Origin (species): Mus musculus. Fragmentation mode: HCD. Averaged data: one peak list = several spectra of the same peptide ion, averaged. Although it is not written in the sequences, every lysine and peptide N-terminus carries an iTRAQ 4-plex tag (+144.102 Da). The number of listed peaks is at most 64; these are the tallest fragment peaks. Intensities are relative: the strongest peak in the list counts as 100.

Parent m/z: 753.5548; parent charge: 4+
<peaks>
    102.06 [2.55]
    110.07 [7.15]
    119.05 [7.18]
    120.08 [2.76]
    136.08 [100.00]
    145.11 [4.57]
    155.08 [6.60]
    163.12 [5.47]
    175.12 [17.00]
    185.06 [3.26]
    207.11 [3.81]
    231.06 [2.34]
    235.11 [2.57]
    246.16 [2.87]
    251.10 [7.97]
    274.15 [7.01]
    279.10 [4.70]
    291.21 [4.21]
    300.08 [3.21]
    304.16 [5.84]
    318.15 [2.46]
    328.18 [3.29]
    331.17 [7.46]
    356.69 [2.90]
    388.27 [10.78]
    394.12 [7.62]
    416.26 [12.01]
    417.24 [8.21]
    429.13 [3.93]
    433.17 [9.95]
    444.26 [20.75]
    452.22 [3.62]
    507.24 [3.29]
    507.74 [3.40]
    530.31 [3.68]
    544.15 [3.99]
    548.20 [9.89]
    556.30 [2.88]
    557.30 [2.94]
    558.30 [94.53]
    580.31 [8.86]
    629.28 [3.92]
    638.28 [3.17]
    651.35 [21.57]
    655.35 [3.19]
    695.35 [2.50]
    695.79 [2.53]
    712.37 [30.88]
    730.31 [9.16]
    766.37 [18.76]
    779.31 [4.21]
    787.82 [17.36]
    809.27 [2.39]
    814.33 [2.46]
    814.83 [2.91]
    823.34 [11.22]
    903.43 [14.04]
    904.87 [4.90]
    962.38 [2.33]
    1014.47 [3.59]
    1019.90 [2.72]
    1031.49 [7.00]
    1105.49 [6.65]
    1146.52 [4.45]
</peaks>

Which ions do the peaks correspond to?
y1 +R at 175.12; y2 +E at 304.16; y3 +L at 417.24; y4 +Y at 580.31; y5 +A at 651.35; y6 +D at 766.37; y7 +H at 903.43; y7 2+ at 452.22; y8 +Q at 1031.49; y9 +D at 1146.52; y10 2+ +E at 638.28; y11 2+ +D at 695.79; b1 +E at 274.15; b2 +G at 331.17; b3 +I at 444.26; b4 +N at 558.30; b5 +P at 655.35; b6 +G at 712.37; b9 +YDD at 1105.49; y8-NH3 at 1014.47; y8-H2O 2+ at 507.24; y8-NH3 2+ at 507.74; y10-H2O 2+ at 629.28; y12-H3PO4 2+ at 730.31; y13-H3PO4 2+ at 787.82; y14-H3PO4 2+ at 823.34; y15-H3PO4 2+ at 904.87; y16-H3PO4 2+ at 962.38; y17-H3PO4 2+ at 1019.90; b6-NH3 at 695.35; a1 at 246.16; a3 at 416.26; a4 at 530.31; int PG at 155.08; int YA-CO at 207.11; int DD at 231.06; int YA at 235.11; int YD-CO at 251.10; int YD at 279.10; int PGY at 318.15; int YDD at 394.12; int PGYD at 433.17; int PGYDD at 548.20; imm(E) at 102.06; imm(H) at 110.07; imm(Y) at 136.08; intact tag at 145.11

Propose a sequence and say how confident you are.
1. EGINPGYDDYADS(ph)DEDQHDAYLER: 0.99

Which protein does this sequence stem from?
FACT complex subunit SSRP1 (Ssrp1, Q08943), residues 432 to 455.

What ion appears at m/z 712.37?
At m/z 712.37 the ion is b6, which denotes the first 6 residues (EGINPG), charge 1+.

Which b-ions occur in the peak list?
b1, b2, b3, b4, b5, b6 and b9.

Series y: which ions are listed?
y1, y2, y3, y4, y5, y6, y7, y8, y9, y10 and y11.